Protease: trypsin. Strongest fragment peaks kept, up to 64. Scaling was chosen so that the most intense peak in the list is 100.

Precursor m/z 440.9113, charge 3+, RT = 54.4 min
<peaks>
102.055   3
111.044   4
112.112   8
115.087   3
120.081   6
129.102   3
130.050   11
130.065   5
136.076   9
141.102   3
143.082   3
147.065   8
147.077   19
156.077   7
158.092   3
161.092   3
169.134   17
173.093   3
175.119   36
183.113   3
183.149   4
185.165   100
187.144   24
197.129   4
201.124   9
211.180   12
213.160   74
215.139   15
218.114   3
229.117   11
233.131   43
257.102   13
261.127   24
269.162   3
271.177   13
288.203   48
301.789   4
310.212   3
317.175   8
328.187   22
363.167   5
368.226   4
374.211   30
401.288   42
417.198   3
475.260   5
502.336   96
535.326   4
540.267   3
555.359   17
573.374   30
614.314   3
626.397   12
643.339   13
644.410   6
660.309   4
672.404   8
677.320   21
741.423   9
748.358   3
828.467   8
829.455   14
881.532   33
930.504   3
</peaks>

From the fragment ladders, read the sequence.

Converting the precursor at m/z 440.9113 (3+) to neutral mass gives 1319.712 Da.

y series, reading in from the C-terminus, initial value water plus a proton (19.018):
y1 175.119: +156.101 = R
y2 288.203: +113.084 = L/I
y3 401.288: +113.085 = L/I
y4 502.336: +101.048 = T
y5 573.374: +71.038 = A
y6 644.410: +71.036 = A
MH+ exceeds the last y ion by 676.31, corresponding to a stretch of undetermined residues

Start at 1.007 (a proton) and follow the b series from the N-terminus:
b2 261.127: +260.120 = a mass that would fit L/I + M(+15.99), or P + Y
b3 374.211: +113.084 = L/I
b4 475.260: +101.049 = T
b6 677.320: +202.060 = a mass that would fit A + M, or D + S
b7 748.358: +71.038 = A

Together the steps give <260.120>LT<202.060>AATLLR, with each open stretch written as its mass. I and L are not distinguished.

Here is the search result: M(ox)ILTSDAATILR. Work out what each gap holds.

260.120 Da is M(ox)I, whose residues add up to 260.119.
202.060 Da is SD, whose residues add up to 202.059.
Calculated mass 1319.712 Da; observed 1319.712 Da.

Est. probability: 99%
Explained peaks:
115.09: AA-28 internal
143.08: AA internal
158.09: y1-17
173.09: AT internal
175.12: y1
187.14: LT-28 internal
197.13: b2-64
215.14: LT internal
233.13: a2
261.13: b2
271.18: y2-17
288.20: y2
310.21: b3-64
374.21: b3
401.29: y3
417.20: LTSD internal
475.26: b4
502.34: y4
555.36: y5-18
573.37: y5
626.40: y6-18
644.41: y6
677.32: b6
741.42: y7-18
748.36: b7
828.47: y8-18